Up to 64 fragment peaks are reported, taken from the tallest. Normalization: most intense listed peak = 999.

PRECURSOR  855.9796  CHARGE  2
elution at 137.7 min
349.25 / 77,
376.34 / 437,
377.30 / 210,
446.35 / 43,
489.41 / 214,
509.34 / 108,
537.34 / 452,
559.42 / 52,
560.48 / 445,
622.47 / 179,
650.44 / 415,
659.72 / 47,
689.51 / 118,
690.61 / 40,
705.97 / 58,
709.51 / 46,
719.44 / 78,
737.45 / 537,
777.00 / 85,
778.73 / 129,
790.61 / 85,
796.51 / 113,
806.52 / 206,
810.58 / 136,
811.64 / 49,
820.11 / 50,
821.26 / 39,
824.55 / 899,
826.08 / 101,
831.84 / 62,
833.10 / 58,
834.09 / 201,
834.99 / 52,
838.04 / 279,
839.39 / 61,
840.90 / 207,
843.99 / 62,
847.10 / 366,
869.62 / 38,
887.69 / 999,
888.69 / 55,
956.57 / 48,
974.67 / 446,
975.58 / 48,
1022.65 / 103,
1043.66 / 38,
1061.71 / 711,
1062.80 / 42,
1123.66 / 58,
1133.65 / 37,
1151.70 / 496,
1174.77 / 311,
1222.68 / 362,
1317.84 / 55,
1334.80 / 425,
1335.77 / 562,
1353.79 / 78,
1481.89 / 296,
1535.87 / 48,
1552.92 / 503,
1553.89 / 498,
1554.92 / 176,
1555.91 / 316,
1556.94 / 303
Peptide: [TMT6plex]-FC[Carbamidomethyl]LSSPTEALK[TMT6plex], probability 99%
Theoretical neutral mass: 1709.9428 Da | Explained intensity: 71% | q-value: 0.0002 | From protein: Putative Polycomb group protein ASXL2 (ASXL2, Q76L83) | Measured neutral mass: 1709.945 Da | Order not fixed by the main ion series: none
Matched peaks:
349.25 a1
376.34 y1
377.30 b1
489.41 y2
509.34 a2
537.34 b2
560.48 y3
622.47 a3
650.44 b3
689.51 y4
690.61 y4 isotope
709.51 a4
719.44 b4-H2O
737.45 b4
790.61 y5
796.51 a5
806.52 b5-H2O
824.55 b5
847.10 prec-H2O 2+
869.62 y6-H2O
887.69 y6
888.69 y6 isotope
956.57 y7-H2O
974.67 y7
975.58 y7 isotope
1022.65 b7
1043.66 y8-H2O
1061.71 y8
1062.80 y8 isotope
1123.66 a8
1133.65 b8-H2O
1151.70 b8
1174.77 y9
1222.68 b9
1334.80 y10
1335.77 b10

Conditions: Sample organism: Homo sapiens. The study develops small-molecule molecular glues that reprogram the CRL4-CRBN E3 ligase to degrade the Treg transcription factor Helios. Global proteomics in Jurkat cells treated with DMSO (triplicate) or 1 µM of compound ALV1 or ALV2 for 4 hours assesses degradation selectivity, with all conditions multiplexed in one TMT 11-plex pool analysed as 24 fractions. The digest was prepared with trypsin. Note that the data were acquired on Orbitrap Fusion Lumos with CID fragmentation. Fragment m/z values are accurate only to about 0.5.